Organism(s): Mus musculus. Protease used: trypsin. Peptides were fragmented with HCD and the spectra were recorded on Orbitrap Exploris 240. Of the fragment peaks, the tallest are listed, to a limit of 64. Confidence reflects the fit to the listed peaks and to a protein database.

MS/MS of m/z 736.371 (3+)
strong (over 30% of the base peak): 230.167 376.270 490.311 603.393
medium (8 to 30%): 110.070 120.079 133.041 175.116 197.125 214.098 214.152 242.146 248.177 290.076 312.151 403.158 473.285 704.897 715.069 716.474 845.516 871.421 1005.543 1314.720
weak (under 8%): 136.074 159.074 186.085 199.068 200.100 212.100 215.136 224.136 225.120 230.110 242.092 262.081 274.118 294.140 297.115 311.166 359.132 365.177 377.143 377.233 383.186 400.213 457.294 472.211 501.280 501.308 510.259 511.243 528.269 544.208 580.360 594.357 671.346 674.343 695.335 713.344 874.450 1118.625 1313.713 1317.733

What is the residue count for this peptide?
The peptide is 17 residues long.

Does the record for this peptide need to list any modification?
Yes, it bears oxidation on M8, carbamidomethylation on C12 and a TMT 6/10/11-plex tag on K17.

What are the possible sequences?
QLSAQGQM(+15.99)TQLC(+57.02)ELINK(+229.16)
Match probability: 0.99

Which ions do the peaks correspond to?
133.041	imm C(cam)
159.074	int SA
186.085	int QG
200.100	int AQ
212.100	int TQ-H2O
214.152	a2+
224.136	b2-H2O+
225.120	b2-NH3+
230.110	int TQ
230.167	cleaved tag
242.146	b2+
262.081	int C(+57.02)E-CO
274.118	int LC(+57.02)
290.076	int C(+57.02)E
311.166	b3-H2O+
312.151	b3-NH3+
359.132	int QM(+15.99)T-H2O
376.270	y1+
377.143	int QM(+15.99)T
383.186	b4-NH3+
400.213	b4+
403.158	int LC(+57.02)E
473.285	y2-NH3+
490.311	y2+
510.259	b5-H2O+
511.243	b5-NH3+
528.269	b5+
603.393	y3+
695.335	b7-H2O+
713.344	b7+
716.474	y4+
845.516	y5+
1005.543	y6+
1118.625	y7+

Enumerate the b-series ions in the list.
b2, b4, b5 and b7.

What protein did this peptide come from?
COP9 signalosome complex subunit 3 (Cops3, O88543), residues 14 to 30 (not unique: other genes encoding it, 1).

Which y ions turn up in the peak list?
y1, y2, y3, y4, y5, y6 and y7.